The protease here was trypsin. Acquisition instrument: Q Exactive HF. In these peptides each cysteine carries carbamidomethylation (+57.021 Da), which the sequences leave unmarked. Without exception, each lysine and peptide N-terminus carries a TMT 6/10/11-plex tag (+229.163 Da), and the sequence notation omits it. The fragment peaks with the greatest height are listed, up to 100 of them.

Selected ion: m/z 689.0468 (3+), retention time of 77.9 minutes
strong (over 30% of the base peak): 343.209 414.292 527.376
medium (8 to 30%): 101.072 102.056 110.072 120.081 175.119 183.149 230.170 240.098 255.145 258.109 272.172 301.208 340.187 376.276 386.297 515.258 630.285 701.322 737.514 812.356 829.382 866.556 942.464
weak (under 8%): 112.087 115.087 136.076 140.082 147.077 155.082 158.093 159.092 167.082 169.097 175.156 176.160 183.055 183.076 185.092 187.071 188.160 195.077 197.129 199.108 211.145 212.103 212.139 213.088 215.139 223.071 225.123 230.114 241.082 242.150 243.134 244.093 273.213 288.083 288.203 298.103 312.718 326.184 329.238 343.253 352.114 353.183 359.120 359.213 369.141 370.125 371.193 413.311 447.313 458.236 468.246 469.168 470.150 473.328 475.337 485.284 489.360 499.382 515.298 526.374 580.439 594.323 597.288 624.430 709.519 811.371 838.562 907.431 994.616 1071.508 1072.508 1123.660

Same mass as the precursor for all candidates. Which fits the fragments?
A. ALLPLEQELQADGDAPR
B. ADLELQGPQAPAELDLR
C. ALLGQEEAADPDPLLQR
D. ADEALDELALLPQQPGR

A fits best.

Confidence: 0.99
Peak identities:
- b3, 527.376
- b2, 414.292
- y3, 343.209
- y5, 515.258
- b5, 737.514
- tag ion, 230.170
- y2-NH3, 255.145
- y7, 701.322
- b6, 866.556
- y1, 175.119
- b1, 301.208
- internal EQ-H2O, 240.098
- imm. E, 102.056
- y8, 829.382
- y2, 272.172
- imm. Q, 101.072
- y6, 630.285
- y9, 942.464
- internal EQ, 258.109
- internal PLE, 340.187
- internal LP-CO, 183.149
- y8-NH3, 812.356
- a2, 386.297
- internal LP, 211.145
- a3, 499.382
- a5, 709.519
- b4, 624.430
- a1, 273.213
- internal LQ, 242.150
- y1-NH3, 158.093
- a6, 838.562
- internal EQ-CO, 230.114
- y8-H2O, 811.371
- internal DGD, 288.083
- y3-NH3, 326.184
- b8, 1123.660
- internal PLEQ, 468.246
- internal LE-H2O, 225.123
- internal LE-CO, 215.139
- b7, 994.616
- imm. R-NH3, 112.087
- y10 iso1, 1072.508
- internal LE, 243.134
- internal ADGD, 359.120
- internal LEQ, 371.193
- y10, 1071.508
- internal PLEQE, 597.288
- internal LEQ-H2O, 353.183
- y4, 458.236
- internal AP, 169.097
- internal AD, 187.071
- internal ADG, 244.093